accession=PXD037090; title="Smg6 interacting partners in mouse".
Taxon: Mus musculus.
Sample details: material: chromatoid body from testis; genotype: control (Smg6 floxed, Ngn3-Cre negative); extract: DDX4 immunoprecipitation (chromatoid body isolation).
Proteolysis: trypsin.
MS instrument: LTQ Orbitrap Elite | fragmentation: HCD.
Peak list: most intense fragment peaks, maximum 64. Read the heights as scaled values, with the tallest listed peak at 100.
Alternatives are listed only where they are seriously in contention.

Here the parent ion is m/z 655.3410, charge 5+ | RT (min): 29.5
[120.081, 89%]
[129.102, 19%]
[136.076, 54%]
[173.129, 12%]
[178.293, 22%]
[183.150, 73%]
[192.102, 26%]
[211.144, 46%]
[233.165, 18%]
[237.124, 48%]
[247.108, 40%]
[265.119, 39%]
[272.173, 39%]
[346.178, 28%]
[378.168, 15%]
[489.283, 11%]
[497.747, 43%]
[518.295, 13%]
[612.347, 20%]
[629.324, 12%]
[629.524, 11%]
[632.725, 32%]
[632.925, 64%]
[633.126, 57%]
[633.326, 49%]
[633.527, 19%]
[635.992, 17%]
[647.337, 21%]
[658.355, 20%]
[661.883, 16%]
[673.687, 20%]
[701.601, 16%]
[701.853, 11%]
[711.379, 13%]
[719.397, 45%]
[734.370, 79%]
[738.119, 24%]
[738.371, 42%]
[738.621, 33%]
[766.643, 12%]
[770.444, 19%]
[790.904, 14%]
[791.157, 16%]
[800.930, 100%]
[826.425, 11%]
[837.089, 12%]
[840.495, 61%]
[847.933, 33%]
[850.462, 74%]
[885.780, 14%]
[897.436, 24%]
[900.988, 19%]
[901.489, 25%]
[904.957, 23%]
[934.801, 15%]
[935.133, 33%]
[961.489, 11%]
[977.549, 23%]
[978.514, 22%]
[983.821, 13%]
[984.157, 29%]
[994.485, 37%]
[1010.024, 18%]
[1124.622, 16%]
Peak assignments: imm(F) = 120.081; y(1)-H2O = 129.102; imm(Y) = 136.076; a(2) = 183.150; b(2) = 211.144; y(8)(2+) = 497.747; y(4) = 518.295; y(5)-H2O = 629.324; y(27)(5+) = 632.725; y(27)(5+)+i = 632.925; y(27)(5+)+2i = 633.126; y(27)(5+)+3i = 633.326; y(5) = 647.337; b(18)(3+) = 673.687; b(19)(3+) = 711.379; y(6) = 734.370; y(19)(3+) = 738.371; y(14)(2+) = 826.425; y(23)(3+) = 885.780; y(7) = 897.436; y(24)(3+) = 934.801; y(24)(3+)+i = 935.133; y(25)(3+) = 983.821; y(25)(3+)+i = 984.157; y(8) = 994.485; b(18)(2+) = 1010.024
Suggested sequence: LPIFFFGTHETAFLGPKDIFPYSENKEK [probable]
PTMs: none | Molecular formula: C158H226N34O42 | Mass error: +2.8 ppm | Matched intensity: 48% | Bonds covered: 14 of 27 | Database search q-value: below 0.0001 | Species: Mus musculus